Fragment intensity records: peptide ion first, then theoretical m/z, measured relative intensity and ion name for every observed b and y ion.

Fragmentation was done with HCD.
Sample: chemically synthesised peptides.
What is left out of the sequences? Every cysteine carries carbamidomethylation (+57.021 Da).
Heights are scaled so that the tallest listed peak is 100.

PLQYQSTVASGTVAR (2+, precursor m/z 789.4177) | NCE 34
175.119 = 100 "y1"; 211.144 = 27 "b2"
339.203 = 61 "b3"; 502.266 = 7 "b4"
590.326 = 21 "y6"; 661.363 = 34 "y7"
760.431 = 14 "y8"; 861.479 = 22 "y9"
948.511 = 36 "y10"; 1076.569 = 31 "y11"
1239.633 = 27 "y12"

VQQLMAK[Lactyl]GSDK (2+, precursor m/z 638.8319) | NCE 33
147.113 = 15 "y1"; 228.134 = 93 "b2"
262.140 = 10 "y2"; 349.172 = 11 "y3"
356.193 = 42 "b3"; 406.193 = 58 "y4"
469.277 = 9 "b4"; 606.309 = 47 "y5"
677.346 = 79 "y6"; 808.387 = 100 "y7"
921.471 = 74 "y8"; 1049.530 = 79 "y9"

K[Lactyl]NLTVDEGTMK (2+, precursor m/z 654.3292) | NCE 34
147.113 = 44 "y1"; 278.153 = 16 "y2"
315.166 = 100 "b2"; 379.201 = 11 "y3"
428.250 = 36 "b3"; 436.222 = 34 "y4"
529.298 = 4 "b4"; 565.265 = 48 "y5"
680.292 = 42 "y6"; 779.360 = 49 "y7"
880.408 = 89 "y8"; 993.492 = 73 "y9"
1107.535 = 37 "y10"

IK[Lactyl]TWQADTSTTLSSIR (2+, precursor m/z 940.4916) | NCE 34
175.119 = 25 "y1"; 288.203 = 7 "y2"
314.207 = 67 "b2"; 375.235 = 8 "y3"
415.255 = 44 "b3"; 462.267 = 15 "y4"
575.351 = 6 "y5"; 676.399 = 10 "y6"
777.446 = 10 "y7"; 864.479 = 23 "y8"
965.526 = 56 "y9"; 1080.553 = 52 "y10"
1151.590 = 100 "y11"; 1279.649 = 65 "y12"
1465.728 = 51 "y13"; 1566.776 = 95 "y14"

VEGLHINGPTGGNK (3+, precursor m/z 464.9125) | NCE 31
147.113 = 100 "y1"; 188.103 = 1 "y4++"
229.118 = 29 "b2"; 261.156 = 10 "y2"
268.645 = 3 "b5++"; 286.140 = 2 "b3"
287.153 = 10 "y6++"; 318.177 = 17 "y3"
375.199 = 10 "y4"; 382.208 = 1 "b7++"
476.246 = 6 "y5"; 497.757 = 44 "y10++"
536.283 = 9 "b5"; 538.280 = 1 "b11++"
554.299 = 6 "y11++"; 566.791 = 2 "b12++"
573.299 = 10 "y6"; 582.810 = 44 "y12++"
623.812 = 1 "b13++"; 630.321 = 29 "y7"
647.331 = 35 "y13++"; 744.363 = 35 "y8"
820.431 = 2 "b8"; 857.448 = 23 "y9"
994.506 = 7 "y10"

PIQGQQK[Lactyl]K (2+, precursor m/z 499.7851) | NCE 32
147.113 = 24 "y1"; 211.144 = 77 "b2"
339.203 = 26 "b3"; 347.229 = 33 "y2"
394.717 = 4 "y6++"; 396.224 = 3 "b4"
451.259 = 6 "y7++"; 475.287 = 15 "y3"
524.283 = 3 "b5"; 603.346 = 8 "y4"
652.341 = 8 "b6"; 660.367 = 79 "y5"
788.426 = 100 "y6"; 852.457 = 2 "b7"
901.510 = 41 "y7"

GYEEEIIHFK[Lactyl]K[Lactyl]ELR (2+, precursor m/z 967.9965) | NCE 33
175.119 = 33 "y1"; 221.092 = 28 "b2"
288.203 = 18 "y2"; 350.135 = 14 "b3"
417.246 = 6 "y3"; 479.177 = 10 "b4"
551.306 = 22 "y7++"; 607.848 = 6 "y8++"
608.220 = 17 "b5"; 617.362 = 11 "y4"
721.304 = 8 "b6"; 817.478 = 34 "y5"
857.954 = 4 "y12++"; 964.546 = 58 "y6"
971.447 = 7 "b8"; 1101.605 = 100 "y7"
1214.689 = 58 "y8"; 1327.773 = 21 "y9"
1456.816 = 16 "y10"; 1585.858 = 8 "y11"

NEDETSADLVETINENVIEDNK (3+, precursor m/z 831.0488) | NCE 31
131.081 = 1 "y2++"; 147.113 = 5 "y1"
244.093 = 4 "b2"; 261.156 = 2 "y2"
359.120 = 1 "b3"; 376.183 = 3 "y3"
488.162 = 1 "b4"; 505.225 = 2 "y4"
594.299 = 1 "y10++"; 618.309 = 3 "y5"
676.242 = 1 "b6"; 709.344 = 1 "y12++"
717.378 = 1 "y6"; 747.279 = 1 "b7"
758.878 = 1 "y13++"; 815.420 = 1 "y14++"
831.421 = 100 "y7"; 862.306 = 1 "b8"
951.968 = 1 "y17++"; 960.463 = 1 "y8"
975.390 = 2 "b9"; 1074.506 = 3 "y9"
1187.590 = 1 "y10"; 1203.501 = 1 "b11"
1288.638 = 1 "y11"; 1304.549 = 1 "b12"
1417.681 = 1 "y12"

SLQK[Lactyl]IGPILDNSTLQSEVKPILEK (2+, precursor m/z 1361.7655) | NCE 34
147.113 = 13 "y1"; 201.123 = 22 "b2"
329.182 = 87 "b3"; 389.239 = 22 "y3"
529.298 = 100 "b4"; 599.376 = 71 "y5"
642.382 = 16 "b5"; 727.471 = 32 "y6"
826.540 = 13 "y7"; 1041.078 = 16 "y19++"
1042.614 = 17 "y9"; 1585.880 = 15 "y14"

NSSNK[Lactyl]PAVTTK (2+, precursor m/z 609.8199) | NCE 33
147.113 = 7 "y1"; 202.082 = 25 "b2"
248.160 = 8 "y2"; 289.114 = 3 "b3"
308.687 = 1 "y6++"; 349.208 = 28 "y3"
403.157 = 4 "b4"; 408.745 = 4 "y7++"
448.277 = 9 "y4"; 465.766 = 2 "y8++"
509.282 = 1 "y9++"; 519.314 = 6 "y5"
603.273 = 9 "b5"; 616.366 = 100 "y6"
816.483 = 19 "y7"; 870.432 = 1 "b8"
930.525 = 16 "y8"; 1017.557 = 22 "y9"
1104.589 = 2 "y10"

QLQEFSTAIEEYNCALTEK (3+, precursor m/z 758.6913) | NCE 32
147.113 = 79 "y1"; 242.150 = 61 "b2"
276.155 = 19 "y2"; 370.208 = 18 "b3"
377.203 = 100 "y3"; 418.203 = 23 "y7++"
490.287 = 40 "y4"; 561.324 = 8 "y5"
646.320 = 8 "b5"; 721.355 = 51 "y6"
733.352 = 16 "b6"; 834.399 = 7 "b7"
835.398 = 60 "y7"; 905.436 = 45 "b8"
998.461 = 83 "y8"; 1127.504 = 24 "y9"
1147.563 = 8 "b10"; 1256.546 = 43 "y10"
1276.606 = 9 "b11"; 1541.715 = 4 "y13"

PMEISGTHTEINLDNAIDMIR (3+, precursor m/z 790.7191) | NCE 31
175.119 = 31 "y1"; 210.125 = 2 "y3++"
229.101 = 99 "b2"; 288.203 = 12 "y2"
358.143 = 100 "b3"; 419.243 = 40 "y3"
471.227 = 19 "b4"; 477.721 = 14 "b9++"
534.270 = 40 "y4"; 542.242 = 58 "b10++"
558.259 = 6 "b5"; 598.784 = 22 "b11++"
647.354 = 36 "y5"; 655.806 = 7 "b12++"
712.348 = 12 "b13++"; 718.392 = 34 "y6"
769.861 = 23 "b14++"; 826.883 = 9 "b15++"
827.914 = 18 "y14++"; 832.435 = 61 "y7"
853.387 = 20 "b8"; 862.401 = 1 "b16++"
906.949 = 6 "y16++"; 947.461 = 61 "y8"
950.465 = 50 "y17++"; 954.435 = 2 "b9"
976.457 = 3 "b18++"; 1007.007 = 24 "y18++"
1060.546 = 24 "y9"; 1071.528 = 41 "y19++"
1083.478 = 11 "b10"; 1137.049 = 27 "y20++"
1174.589 = 40 "y10"; 1196.562 = 13 "b11"
1287.673 = 20 "y11"; 1310.604 = 14 "b12"
1416.715 = 19 "y12"; 1423.689 = 2 "b13"
1517.763 = 9 "y13"; 1538.716 = 3 "b14"
1654.822 = 2 "y14"